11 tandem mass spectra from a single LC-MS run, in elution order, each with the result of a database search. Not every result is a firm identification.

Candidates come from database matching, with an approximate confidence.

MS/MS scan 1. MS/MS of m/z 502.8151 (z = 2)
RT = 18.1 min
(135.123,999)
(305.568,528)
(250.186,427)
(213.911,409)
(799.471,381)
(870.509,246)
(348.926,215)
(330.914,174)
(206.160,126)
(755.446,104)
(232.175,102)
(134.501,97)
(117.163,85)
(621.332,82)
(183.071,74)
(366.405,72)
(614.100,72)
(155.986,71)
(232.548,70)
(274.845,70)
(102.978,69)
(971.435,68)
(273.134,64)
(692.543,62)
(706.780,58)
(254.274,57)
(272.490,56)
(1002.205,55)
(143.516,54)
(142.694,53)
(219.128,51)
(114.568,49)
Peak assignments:
y2: 250.186
y8: 799.471
y9: 870.509
b2: 206.160
b7: 621.332
b8: 755.446
y1-H2O: 135.123
y2-H2O: 232.175
Top hit: K[Label:13C(6)]AASGEAK[Label:13C(6)]PK[Label:13C(6)]
How sure: 80%
Measured neutral mass: 1003.616 Da

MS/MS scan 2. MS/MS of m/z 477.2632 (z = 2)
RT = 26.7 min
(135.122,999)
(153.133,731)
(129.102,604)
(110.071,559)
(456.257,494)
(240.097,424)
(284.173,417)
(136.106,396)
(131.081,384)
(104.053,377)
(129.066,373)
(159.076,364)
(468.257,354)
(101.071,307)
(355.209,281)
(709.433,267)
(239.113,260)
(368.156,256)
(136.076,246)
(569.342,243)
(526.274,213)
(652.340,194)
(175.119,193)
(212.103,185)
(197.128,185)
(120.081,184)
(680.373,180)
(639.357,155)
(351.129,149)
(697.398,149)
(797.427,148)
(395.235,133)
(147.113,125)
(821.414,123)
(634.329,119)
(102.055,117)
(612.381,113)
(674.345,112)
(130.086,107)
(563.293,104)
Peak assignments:
y1: 153.133
y2: 284.173
y3: 355.209
y4: 456.257
y5: 569.342
y6: 697.398
y1-H2O: 135.122
y1-NH3: 136.106
y6-NH3: 680.373
b2-H2O: 239.113
b2-NH3: 240.097
b3-NH3: 368.156
b6-H2O: 652.340
a1: 101.071
precursor-H2O^2+: 468.257
imm M: 104.053
Top hit: QQQLTAMK[Label:13C(6)]
How sure: 99%
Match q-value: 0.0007
Measured neutral mass: 952.512 Da

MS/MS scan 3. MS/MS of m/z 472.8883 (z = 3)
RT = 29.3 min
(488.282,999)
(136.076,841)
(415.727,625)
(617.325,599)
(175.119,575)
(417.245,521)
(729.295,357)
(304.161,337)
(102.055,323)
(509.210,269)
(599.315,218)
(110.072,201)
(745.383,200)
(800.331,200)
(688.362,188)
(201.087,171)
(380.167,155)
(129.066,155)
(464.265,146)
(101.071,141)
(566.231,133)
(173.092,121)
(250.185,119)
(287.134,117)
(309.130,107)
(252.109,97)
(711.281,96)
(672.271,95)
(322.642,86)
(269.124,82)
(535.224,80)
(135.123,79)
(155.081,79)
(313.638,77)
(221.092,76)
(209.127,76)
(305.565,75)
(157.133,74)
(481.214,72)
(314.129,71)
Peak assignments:
y1: 175.119
y2: 304.161
y3: 417.245
y3^2+: 209.127
y4: 488.282
y5: 617.325
y6: 688.362
y7: 745.383
b3: 252.109
b4: 309.130
b5: 380.167
b6: 509.210
b7: 672.271
b8: 729.295
b9: 800.331
y2-NH3: 287.134
y5-H2O: 599.315
b8-H2O: 711.281
a6: 481.214
int(GA-CO): 101.071
int(GA): 129.066
int(AE-CO): 173.092
int(AE): 201.087
int(YG): 221.092
imm E: 102.055
imm H: 110.072
imm Y: 136.076
Top hit: GGHGAEYGAEALER
How sure: 99%
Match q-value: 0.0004
Measured neutral mass: 1415.643 Da
Specificity: one end was not made by the enzyme

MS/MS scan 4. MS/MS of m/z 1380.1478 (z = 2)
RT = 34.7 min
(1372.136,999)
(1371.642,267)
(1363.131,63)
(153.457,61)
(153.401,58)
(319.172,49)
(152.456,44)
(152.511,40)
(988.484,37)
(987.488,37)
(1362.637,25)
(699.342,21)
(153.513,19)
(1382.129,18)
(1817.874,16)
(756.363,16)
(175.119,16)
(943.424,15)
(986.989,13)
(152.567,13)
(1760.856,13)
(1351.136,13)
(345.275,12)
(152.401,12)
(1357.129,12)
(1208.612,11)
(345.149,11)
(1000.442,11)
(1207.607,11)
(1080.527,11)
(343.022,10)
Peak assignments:
y1: 175.119
y3: 319.172
y7: 699.342
y8: 756.363
y13: 1207.607
y21^2+: 986.989
b10: 943.424
b11: 1000.442
precursor-NH3^2+: 1371.642
y13 13C: 1208.612
Top hit: QGPSGSSGERGPP[Oxidation]GPMGPP[Oxidation]GLAGPPGESGR
How sure: 30%
Measured neutral mass: 2758.281 Da

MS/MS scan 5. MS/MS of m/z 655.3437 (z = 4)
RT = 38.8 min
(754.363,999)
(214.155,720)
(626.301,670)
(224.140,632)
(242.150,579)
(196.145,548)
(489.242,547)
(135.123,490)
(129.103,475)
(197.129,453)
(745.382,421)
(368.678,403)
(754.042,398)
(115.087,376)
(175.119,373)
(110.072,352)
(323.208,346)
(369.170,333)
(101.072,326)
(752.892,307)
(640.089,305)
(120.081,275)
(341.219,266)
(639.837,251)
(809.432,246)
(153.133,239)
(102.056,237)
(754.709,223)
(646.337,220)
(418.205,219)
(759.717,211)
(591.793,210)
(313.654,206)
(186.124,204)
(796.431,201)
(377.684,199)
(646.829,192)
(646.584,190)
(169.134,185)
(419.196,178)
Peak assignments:
y1: 175.119
y3: 418.205
y4: 489.242
y5: 626.301
y5^2+: 313.654
y6: 754.363
y6^2+: 377.684
b2: 242.150
b3: 341.219
y6-H2O^2+: 368.678
y6-NH3^2+: 369.170
b2-H2O: 224.140
b3-H2O: 323.208
b13-H2O^2+: 752.892
b14-H2O^2+: 809.432
a1: 101.072
a2: 214.155
int(VP-CO): 169.134
int(VP): 197.129
imm E: 102.056
imm H: 110.072
Top hit: QLVPVRDQSLQEELARQHANER picked at isotope +2
How sure: 35%
Alternative assignments: QLVPVRDQSLQ[Deamidated]EELARQHANER picked at isotope +1 (confidence 25%); QLVPVRDQ[Deamidated]SLQEELARQHANER picked at isotope +1 (confidence 20%); QLVPVRDQSLQEELARQ[Deamidated]HANER picked at isotope +1 (confidence 10%)
A deamidated peptide is hard to tell from a heavier isotope of the unmodified one.
Protein: Alpha-actinin-2 (Actn2, Q9JI91)
Residues: 616-637
Measured neutral mass: 2617.346 Da (M+2 peak)

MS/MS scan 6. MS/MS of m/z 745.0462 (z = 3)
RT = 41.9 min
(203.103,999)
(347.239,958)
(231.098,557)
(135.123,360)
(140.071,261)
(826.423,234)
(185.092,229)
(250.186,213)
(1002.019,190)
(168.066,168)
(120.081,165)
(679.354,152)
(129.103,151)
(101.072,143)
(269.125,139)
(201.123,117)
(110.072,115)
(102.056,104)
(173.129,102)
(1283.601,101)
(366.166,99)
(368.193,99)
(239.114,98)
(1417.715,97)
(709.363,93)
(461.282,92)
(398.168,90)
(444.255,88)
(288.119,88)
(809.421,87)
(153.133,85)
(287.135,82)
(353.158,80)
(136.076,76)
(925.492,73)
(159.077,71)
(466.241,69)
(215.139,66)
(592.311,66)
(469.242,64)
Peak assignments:
y1: 153.133
y2: 250.186
y3: 347.239
y4: 461.282
y6: 679.354
y7: 826.423
y8: 925.492
y11: 1283.601
y12: 1417.715
y12^2+: 709.363
y14^2+: 809.421
y19^2+: 1002.019
b2: 231.098
b3: 288.119
y1-H2O: 135.123
y4-NH3: 444.255
b5-H2O: 398.168
a2: 203.103
int(TV-CO): 173.129
int(TV): 201.123
int(GGAT): 287.135
imm Q: 101.072
imm E: 102.056
imm F: 120.081
Top hit: TEGGATVTVK[Label:13C(6)]DDQVFSMNPPK[Label:13C(6)]
How sure: 99%
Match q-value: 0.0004
Protein: Myosin-4 (Myh4, Q5SX39)
Residues: 64-84
Measured neutral mass: 2232.117 Da

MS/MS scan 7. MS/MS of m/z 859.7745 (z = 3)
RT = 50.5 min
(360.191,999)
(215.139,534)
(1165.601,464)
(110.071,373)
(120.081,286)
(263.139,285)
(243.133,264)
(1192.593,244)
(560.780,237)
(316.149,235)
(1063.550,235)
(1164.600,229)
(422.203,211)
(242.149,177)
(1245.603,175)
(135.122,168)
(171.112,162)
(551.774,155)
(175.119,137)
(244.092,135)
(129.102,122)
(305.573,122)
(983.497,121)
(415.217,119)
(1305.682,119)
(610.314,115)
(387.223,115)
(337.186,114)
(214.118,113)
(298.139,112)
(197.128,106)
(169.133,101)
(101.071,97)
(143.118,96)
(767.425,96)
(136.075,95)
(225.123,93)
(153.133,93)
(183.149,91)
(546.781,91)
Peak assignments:
y1: 153.133
y3^2+: 183.149
y11: 1245.603
b2: 243.133
b9: 983.497
b10^2+: 560.780
b11^2+: 610.314
y1-H2O: 135.122
b2-H2O: 225.123
b10-H2O^2+: 551.774
a2: 215.139
imm Q: 101.071
imm H: 110.071
imm F: 120.081
Top hit: EIVNVGHSFHVIFDDSSNQSVLK[Label:13C(6)]
How sure: 90%
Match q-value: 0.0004
Protein: Carbonic anhydrase 1 (Ca1, P13634)
Residues: 59-81
Measured neutral mass: 2576.302 Da

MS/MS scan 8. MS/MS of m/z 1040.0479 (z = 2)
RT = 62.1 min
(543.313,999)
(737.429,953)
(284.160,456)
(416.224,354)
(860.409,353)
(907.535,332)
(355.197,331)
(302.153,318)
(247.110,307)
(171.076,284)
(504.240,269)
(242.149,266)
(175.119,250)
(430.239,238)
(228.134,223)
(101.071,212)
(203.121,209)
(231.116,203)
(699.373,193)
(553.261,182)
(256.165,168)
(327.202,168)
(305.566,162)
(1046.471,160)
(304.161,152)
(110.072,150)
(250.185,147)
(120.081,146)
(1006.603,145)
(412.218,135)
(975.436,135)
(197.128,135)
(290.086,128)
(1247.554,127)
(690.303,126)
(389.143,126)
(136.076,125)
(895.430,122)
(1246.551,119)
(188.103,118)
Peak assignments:
y1: 175.119
y4: 430.239
y7: 737.429
y9: 907.535
y10: 1006.603
b2: 242.149
b5-NH3: 553.261
a1: 101.071
Top hit: QLDNVTSEWVGLPPLPSAR
How sure: 85%
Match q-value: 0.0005
Protein: Kelch-like protein 41 (Klhl41, A2AUC9)
Residues: 370-388
Measured neutral mass: 2078.081 Da
Specificity: one end was not made by the enzyme

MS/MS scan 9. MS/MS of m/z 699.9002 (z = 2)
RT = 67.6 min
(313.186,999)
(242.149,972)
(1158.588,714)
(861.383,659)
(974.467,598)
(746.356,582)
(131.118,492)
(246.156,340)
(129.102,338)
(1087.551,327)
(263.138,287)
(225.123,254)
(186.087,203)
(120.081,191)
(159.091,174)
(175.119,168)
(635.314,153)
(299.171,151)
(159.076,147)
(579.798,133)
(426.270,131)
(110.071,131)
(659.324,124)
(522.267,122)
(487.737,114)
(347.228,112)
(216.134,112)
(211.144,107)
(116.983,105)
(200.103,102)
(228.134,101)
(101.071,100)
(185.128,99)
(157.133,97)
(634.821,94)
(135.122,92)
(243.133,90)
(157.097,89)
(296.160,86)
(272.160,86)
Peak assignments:
y1: 175.119
Top hit: TASRSPLGLARNR
How sure: 20%
Alternative assignments: GVVQDLQQAISKL (confidence 15%)
More than one sequence is compatible with the scan.
Measured neutral mass: 1397.786 Da

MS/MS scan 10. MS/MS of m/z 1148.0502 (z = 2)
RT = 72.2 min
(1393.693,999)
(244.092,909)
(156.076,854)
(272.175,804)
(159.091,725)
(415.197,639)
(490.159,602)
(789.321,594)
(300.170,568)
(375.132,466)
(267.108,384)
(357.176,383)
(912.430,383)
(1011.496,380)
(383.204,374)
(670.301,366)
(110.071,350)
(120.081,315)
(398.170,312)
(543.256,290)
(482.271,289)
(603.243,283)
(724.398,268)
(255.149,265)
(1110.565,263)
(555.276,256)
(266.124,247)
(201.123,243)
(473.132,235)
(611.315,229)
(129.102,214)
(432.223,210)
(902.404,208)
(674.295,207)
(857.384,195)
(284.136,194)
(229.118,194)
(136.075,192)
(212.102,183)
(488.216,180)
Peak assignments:
y1: 156.076
y2: 284.136
y3: 383.204
y4: 482.271
y5: 611.315
y6: 724.398
y12: 1393.693
b2: 300.170
b3: 415.197
b4: 543.256
b5: 674.295
b6: 789.321
b7: 902.404
y2-H2O: 266.124
y2-NH3: 267.108
a2: 272.175
int(LD-CO): 201.123
int(PN): 212.102
int(LD): 229.118
int(DQ): 244.092
int(LDQ): 357.176
int(DQM): 375.132
int(LDQM): 488.216
int(DQMD): 490.159
int(PNTLE): 555.276
int(PNTLED): 670.301
imm H: 110.071
imm W: 159.091
Top hit: WLDQMDIPNTLEDLEVVQH
How sure: 99%
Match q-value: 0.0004
Protein: Spectrin beta chain, erythrocytic (Sptb, P15508)
Residues: 862-880
Measured neutral mass: 2294.086 Da
Specificity: one end was not made by the enzyme

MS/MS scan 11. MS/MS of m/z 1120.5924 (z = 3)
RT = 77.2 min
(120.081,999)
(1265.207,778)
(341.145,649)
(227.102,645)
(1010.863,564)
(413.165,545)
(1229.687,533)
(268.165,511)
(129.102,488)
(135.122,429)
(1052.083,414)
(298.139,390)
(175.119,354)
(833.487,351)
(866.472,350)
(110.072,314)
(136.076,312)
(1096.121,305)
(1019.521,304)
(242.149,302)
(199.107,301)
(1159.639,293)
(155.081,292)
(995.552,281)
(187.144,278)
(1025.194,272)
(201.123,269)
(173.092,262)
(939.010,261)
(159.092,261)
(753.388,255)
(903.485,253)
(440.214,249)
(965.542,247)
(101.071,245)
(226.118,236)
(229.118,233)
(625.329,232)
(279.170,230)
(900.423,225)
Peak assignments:
y1: 175.119
y5: 625.329
y6: 753.388
y7: 866.472
y8: 965.542
y15^2+: 903.485
y16^2+: 939.010
y17^2+: 995.552
y18^2+: 1052.083
y20^2+: 1159.639
b2: 173.092
b2-H2O: 155.081
b3-H2O: 268.165
int(PEA): 298.139
int(PEAD): 413.165
imm Q: 101.071
imm Y: 136.076
Top hit: ATLPEADGERQSILAIQNEVEKVIQSYSIR picked at isotope +2
How sure: 80%
Alternative assignments: ATLPEADGERQ[Deamidated]SILAIQNEVEKVIQSYSIR picked at isotope +1 (confidence 10%)
A deamidated peptide is hard to tell from a heavier isotope of the unmodified one.
Protein: Alpha-actinin-2 (Actn2, Q9JI91)
Residues: 563-592
Measured neutral mass: 3358.755 Da (M+2 peak)

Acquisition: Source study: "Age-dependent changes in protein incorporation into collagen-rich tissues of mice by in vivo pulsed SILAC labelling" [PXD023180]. Sample source (organism): Mus musculus. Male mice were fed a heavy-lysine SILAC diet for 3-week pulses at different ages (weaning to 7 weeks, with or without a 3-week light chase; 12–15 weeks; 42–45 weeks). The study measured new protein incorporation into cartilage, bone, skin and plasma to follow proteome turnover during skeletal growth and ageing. Sample conditions: treatment: pulsed SILAC heavy lysine diet. Proteolysis: trypsin. Fragment ions were generated by HCD.